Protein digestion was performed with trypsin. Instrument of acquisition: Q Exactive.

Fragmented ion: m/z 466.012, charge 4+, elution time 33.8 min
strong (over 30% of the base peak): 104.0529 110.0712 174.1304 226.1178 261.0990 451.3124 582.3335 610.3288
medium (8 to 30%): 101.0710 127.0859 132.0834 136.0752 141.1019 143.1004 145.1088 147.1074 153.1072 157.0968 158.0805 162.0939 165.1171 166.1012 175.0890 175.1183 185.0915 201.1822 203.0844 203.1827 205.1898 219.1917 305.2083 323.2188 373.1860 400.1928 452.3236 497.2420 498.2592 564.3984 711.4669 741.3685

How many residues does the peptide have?
Number of residues: 13.

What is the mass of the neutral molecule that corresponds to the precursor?
1860.019 Da, calculated as (m/z − 1.00728) × 4.

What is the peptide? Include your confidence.
NREPLMPSPQFIK[iTRAQ8plex], very strong, 99%

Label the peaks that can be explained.
451.3124 (y(1)) | 610.3288 (b(5)) | 104.0529 (imm M) | 582.3335 (a(5)) | 741.3685 (b(6)) | 400.1928 (b(3)) | 305.2083 (cleaved tag) | 711.4669 (y(3)) | 497.2420 (b(4)) | 564.3984 (y(2)) | 373.1860 (int(PQF)) | 101.0710 (imm Q)